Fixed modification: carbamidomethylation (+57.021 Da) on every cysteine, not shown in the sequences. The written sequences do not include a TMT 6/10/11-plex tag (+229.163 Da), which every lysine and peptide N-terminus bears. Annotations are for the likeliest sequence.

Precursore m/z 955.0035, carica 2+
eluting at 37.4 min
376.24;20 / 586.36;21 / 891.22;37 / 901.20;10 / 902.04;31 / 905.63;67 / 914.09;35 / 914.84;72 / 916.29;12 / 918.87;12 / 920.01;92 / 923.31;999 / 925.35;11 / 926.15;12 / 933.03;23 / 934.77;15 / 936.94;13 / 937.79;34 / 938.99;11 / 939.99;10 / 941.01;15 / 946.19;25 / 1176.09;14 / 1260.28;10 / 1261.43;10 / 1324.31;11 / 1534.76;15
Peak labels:
* 586.36 = y3+ +PIK
* 933.03 = b7+
Candidates:
- AGLNCSTENM(ox)PIK: 90%
PTMs: oxidation on M10
Calculated mass: 1907.9851 Da
Precursor mass error: +3.9 ppm
Bonds covered: 2 of 12
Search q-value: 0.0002
Protein match: Eukaryotic translation initiation factor 2 subunit 1 (EIF2S1, P05198)
Organism: Homo sapiens
Order taken from the database: A1-T7, E8-M10, P11-K13

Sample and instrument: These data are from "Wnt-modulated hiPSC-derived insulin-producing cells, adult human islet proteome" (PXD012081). The sample was obtained from Homo sapiens. Cells and islets lysed, FASP digestion, TMT 11-plex labelling, offline basic pH reversed-phase fractionation into 12 fractions; nanoLC (Accucore C18, 2.5 h gradient) on Orbitrap Fusion with multi-notch SPS-MS3 quantification. The digestion used trypsin. Precursors were fragmented using CID; instrument: Orbitrap Fusion. Fragment tolerance: 0.5 m/z.